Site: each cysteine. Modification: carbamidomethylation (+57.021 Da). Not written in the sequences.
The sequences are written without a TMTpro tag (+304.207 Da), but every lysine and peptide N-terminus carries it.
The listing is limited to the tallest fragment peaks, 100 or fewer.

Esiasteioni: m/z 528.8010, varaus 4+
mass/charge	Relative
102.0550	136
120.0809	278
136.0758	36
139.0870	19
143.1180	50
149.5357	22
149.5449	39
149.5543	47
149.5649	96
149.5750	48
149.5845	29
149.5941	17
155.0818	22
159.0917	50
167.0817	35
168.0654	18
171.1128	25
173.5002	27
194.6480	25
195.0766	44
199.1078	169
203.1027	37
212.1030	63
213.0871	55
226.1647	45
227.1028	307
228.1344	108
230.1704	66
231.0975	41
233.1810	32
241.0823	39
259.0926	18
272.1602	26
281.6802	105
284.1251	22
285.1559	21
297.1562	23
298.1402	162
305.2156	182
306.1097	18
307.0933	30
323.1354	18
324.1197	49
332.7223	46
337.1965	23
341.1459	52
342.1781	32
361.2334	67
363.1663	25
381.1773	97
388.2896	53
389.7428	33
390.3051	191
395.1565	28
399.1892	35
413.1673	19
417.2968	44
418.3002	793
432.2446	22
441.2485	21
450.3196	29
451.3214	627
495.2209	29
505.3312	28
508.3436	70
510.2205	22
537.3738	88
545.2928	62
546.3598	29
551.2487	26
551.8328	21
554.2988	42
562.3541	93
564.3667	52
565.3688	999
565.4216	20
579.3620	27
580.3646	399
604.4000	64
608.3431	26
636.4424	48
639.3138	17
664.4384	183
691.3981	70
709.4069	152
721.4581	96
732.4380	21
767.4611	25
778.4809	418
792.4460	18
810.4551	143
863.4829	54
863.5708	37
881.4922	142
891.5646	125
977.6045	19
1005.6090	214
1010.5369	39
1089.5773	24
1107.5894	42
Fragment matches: 451.3214 (y1+) | 226.1647 (y1++) | 580.3646 (y2+) | 709.4069 (y3+) | 810.4551 (y4+) | 881.4922 (y5+) | 441.2485 (y5++) | 1010.5369 (y6+) | 1107.5894 (y7+) | 554.2988 (y7++) | 418.3002 (b1+) | 565.3688 (b2+) | 664.4384 (b3+) | 721.4581 (b4+) | 778.4809 (b5+) | 891.5646 (b6+) | 1005.6090 (b7+) | 562.3541 (y2-H2O+) | 281.6802 (y2-H2O++) | 691.3981 (y3-H2O+) | 792.4460 (y4-H2O+) | 863.4829 (y5-H2O+) | 432.2446 (y5-H2O++) | 1089.5773 (y7-H2O+) | 545.2928 (y7-H2O++) | 390.3051 (a1+) | 537.3738 (a2+) | 636.4424 (a3+) | 863.5708 (a6+) | 143.1180 (internal GL-CO) | 171.1128 (internal GL) | 199.1078 (internal PE-CO) | 203.1027 (internal TE-CO) | 212.1030 (internal NP) | 213.0871 (internal TE-H2O) | 227.1028 (internal PE) | 228.1344 (internal LN) | 231.0975 (internal TE) | 241.0823 (internal EE-H2O) | 259.0926 (internal EE) | 285.1559 (internal GLN) | 298.1402 (internal PEA) | 323.1354 (internal NPE-H2O) | 341.1459 (internal NPE) | 342.1781 (internal GGLN) | 399.1892 (internal PEAT) | 102.0550 (Imm-E) | 120.0809 (Imm-F) | 305.2156 (cleaved tag)
Assignment: IFVGGLNPEATEEK [almost certain]
Precursor mass error: -0.5 ppm; Intensity explained: 80%; Backbone bonds with an ion: 13 of 13; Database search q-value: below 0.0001; Protein: Heterogeneous nuclear ribonucleoprotein A/B (Hnrnpab, Q99020); Location: 161-174; Protein's organism: Mus musculus; Residues whose order the peaks leave open: none

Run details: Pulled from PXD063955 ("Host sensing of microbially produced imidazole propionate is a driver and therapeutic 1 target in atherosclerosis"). Taxon: Mus musculus. The study tests whether the microbial metabolite imidazole propionate (ImP) drives atherosclerosis through the imidazoline-1 receptor in myeloid cells. Mouse bone marrow-derived macrophages and embryonic fibroblasts were treated in vitro with or without ImP (10 µM), with or without the receptor antagonist AGN192403, for 3 h, then analysed by proteomics and phosphoproteomics. Peptides were produced with trypsin as the protease. MS/MS on Orbitrap Fusion, fragmentation by HCD.